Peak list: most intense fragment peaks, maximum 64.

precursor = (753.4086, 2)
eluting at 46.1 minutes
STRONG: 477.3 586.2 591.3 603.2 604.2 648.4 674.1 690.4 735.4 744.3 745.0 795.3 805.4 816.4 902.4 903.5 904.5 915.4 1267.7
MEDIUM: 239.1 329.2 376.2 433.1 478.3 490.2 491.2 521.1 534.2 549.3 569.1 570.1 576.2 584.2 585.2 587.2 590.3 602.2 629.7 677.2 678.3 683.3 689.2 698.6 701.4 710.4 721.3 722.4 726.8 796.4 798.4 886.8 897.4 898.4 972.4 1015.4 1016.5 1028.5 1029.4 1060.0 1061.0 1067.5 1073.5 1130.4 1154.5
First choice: HTLSYVDVGTGK(+229.16) [high]
Monoisotopic mass: 1504.8088 Da | Precursor error: -4.1 ppm | Matched intensity: 42% | From protein: Succinate dehydrogenase [ubiquinone] flavoprotein subunit, mitochondrial (SDHA, P31040) | Organism: Homo sapiens
Peak labels: {"b2": 239.1, "y1": 376.2, "y2": 433.1, "y3 or y8^2": 534.2, "b5-H2O": 584.2, "y4": 591.3, "b5": 602.2, "b6-H2O": 683.3, "y5": 690.4, "b6": 701.4, "precursor-H2O^2": 744.3, "b7-H2O": 798.4, "y6": 805.4, "b7": 816.4, "b8-H2O": 897.4, "b8-H2O iso1": 898.4, "y7": 904.5, "b8": 915.4, "b9": 972.4, "y8": 1067.5, "b10": 1073.5, "b11": 1130.4, "y9": 1154.5, "y10": 1267.7}

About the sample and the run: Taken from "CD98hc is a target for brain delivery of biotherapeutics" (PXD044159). Origin (species): Homo sapiens. The proteins were cleaved with trypsin. Fragmentation: CID; instrument: Orbitrap Fusion. Fragment masses are of low resolution, good to about 0.5 m/z.